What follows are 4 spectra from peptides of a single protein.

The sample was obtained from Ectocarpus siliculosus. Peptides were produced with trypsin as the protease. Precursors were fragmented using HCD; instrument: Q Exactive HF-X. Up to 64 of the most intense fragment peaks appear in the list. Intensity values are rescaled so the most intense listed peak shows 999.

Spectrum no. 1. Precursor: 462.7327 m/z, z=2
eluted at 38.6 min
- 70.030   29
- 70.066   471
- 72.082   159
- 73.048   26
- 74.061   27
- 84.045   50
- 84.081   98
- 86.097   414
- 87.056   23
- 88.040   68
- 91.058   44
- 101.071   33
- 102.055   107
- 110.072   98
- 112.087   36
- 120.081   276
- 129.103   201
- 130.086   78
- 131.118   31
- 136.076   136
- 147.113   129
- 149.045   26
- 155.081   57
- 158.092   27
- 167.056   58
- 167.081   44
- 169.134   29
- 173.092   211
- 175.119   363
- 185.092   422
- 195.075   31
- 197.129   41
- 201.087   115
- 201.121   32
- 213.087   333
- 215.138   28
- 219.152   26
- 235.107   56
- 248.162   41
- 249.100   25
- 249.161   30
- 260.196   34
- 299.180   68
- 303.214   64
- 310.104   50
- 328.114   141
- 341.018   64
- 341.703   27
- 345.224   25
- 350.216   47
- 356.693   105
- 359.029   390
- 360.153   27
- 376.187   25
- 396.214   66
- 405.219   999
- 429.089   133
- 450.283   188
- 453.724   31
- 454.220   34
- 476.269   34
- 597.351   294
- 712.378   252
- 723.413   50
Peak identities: Imm-P (70.066), Imm-K-NH3 (84.081), a1 (88.040), Imm-R-NH3 (112.087), Imm-F (120.081), y1-NH3 (158.092), y1 (175.119), a2 (185.092), b2-H2O (195.075), b2 (213.087), y4^2 (299.180), y2 (303.214), b3-H2O (310.104), b3 (328.114), y5^2 (356.693), internal PDF (360.153), y6-H2O^2 (396.214), y6^2 (405.219), y3 (450.283), parent-H2O^2 (453.724), parent-NH3^2 (454.220), y4 (597.351), y5 (712.378)
Sequences that fit:
- DPDFFKR	99%

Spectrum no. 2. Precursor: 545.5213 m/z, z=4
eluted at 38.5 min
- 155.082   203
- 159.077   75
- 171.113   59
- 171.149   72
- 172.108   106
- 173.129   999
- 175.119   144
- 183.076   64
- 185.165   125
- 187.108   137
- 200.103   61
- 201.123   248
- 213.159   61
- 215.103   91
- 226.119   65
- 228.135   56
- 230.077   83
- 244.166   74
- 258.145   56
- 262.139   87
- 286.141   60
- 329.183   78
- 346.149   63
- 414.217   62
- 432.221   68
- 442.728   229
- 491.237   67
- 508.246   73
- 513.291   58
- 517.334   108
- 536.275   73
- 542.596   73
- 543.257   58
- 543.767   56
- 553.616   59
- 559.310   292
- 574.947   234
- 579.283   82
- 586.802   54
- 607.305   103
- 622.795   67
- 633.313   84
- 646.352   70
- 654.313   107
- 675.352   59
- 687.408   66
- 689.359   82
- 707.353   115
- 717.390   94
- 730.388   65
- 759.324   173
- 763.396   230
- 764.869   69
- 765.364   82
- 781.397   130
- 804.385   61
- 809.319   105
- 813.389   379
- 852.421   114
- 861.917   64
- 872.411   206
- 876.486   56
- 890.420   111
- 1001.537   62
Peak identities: internal GP (155.082), internal QA-CO (172.108), a2 (173.129), internal QA (200.103), b2 (201.123), internal AGP (226.119), internal VQ (228.135), y2 (262.139), b3 (329.183), b6-H2O (536.275), y14^3 (542.596), y5 (559.310), y15^3 (574.947), y12-CH4SO^2 (675.352), y6 (687.408), y12^2 (707.353), y13^2 (764.869), y13^2 M+1 (765.364), y14-CH4SO^2 (781.397), y14-H2O^2 (804.385), y14^2 (813.389), y15^2 (861.917), y16^2 (890.420), y8 (1001.537)
Sequences that fit:
- TVQAGPPDGHAM(ox)WQKPSLDK	90%
- TVQAGPPDGH(ox)AMWQKPSLDK	5%
These differ only in where the modification sits.

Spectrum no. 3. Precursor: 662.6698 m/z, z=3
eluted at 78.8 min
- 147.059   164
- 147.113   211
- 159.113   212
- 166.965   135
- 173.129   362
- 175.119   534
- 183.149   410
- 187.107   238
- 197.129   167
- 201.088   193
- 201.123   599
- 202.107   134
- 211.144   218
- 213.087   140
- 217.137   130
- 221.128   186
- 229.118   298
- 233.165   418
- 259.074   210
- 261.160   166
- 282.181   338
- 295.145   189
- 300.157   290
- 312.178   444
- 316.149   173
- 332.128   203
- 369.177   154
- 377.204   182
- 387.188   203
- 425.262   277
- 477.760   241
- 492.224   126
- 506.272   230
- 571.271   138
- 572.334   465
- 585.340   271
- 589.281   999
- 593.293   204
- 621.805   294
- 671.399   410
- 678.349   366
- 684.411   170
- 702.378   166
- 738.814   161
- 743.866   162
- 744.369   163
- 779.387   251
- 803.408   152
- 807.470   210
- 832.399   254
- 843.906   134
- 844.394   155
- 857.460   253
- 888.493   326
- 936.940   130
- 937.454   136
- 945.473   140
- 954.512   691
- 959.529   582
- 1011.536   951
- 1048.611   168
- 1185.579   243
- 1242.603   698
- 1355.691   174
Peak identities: internal SV-CO (159.113), a2 (173.129), y1 (175.119), internal SV (187.107), internal EA (201.088), b2 (201.123), internal VE (229.118), internal FI-CO (233.165), internal FI (261.160), b3-H2O (282.181), internal VEA (300.157), y2 (312.178), internal SVE (316.149), internal EAM (332.128), internal SVEA (387.188), y3 (425.262), y8^2 (477.760), y9^2 (506.272), y4 (572.334), y10^2 (593.293), y11^2 (621.805), y5 (671.399), y12^2 (678.349), y13^2 (743.866), y13^2 M+1 (744.369), y14^2 (779.387), y15^2 (843.906), y7 (857.460), y8 (954.512), y9 (1011.536), y10 (1185.579), y11 (1242.603), y12 (1355.691)
Sequences that fit:
- LSVEAMLGC(pam)GPGEVFIHR	90%

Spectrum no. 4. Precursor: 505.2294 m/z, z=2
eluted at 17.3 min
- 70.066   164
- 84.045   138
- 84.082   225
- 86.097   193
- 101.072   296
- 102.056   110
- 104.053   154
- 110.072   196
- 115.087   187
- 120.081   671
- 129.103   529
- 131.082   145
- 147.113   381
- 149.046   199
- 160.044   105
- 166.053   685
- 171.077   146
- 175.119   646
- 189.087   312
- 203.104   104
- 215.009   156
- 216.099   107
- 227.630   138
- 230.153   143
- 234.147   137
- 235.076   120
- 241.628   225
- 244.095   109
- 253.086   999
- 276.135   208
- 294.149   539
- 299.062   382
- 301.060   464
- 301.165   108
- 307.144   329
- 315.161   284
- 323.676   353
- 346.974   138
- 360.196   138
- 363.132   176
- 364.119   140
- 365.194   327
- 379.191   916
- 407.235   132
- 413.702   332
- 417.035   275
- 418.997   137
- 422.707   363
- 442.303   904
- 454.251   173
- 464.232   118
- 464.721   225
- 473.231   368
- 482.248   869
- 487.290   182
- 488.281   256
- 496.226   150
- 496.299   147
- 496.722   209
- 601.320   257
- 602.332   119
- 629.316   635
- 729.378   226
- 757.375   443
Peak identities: Imm-Q-NH3 (84.045), Imm-Q (101.072), y1-CH4SO (102.056), Imm-M (104.053), Imm-H (110.072), Imm-F (120.081), y1 (166.053), y2-CH4SO (189.087), internal QS (216.099), y2-H2O (235.076), b4^2 (241.628), y2 (253.086), internal FQ (276.135), b5^2 (315.161), y3-H2O (363.132), y3-NH3 (364.119), b6^2 (379.191), b7-H2O^2 (413.702), b7^2 (422.707), a4 (454.251), parent-CH4SO^2 (473.231), b4 (482.248), parent-H2O^2 (496.226), parent-NH3^2 (496.722), a5 (601.320), b5 (629.316), a6 (729.378), b6 (757.375)
Sequences that fit:
- RTSHFQSM(ox)	95%

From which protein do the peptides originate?
carbonic anhydrase (Esi_0368_0022, D8LLJ1).

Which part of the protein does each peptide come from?
TVQAGPPDGHAMWQKPSLDK (161-180), DPDFFKR (196-202), LSVEAMLGCGPGEVFIHR (221-238), RTSHFQSM (376-383).

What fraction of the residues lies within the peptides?
Coverage by residue: 53 of 393 (13%).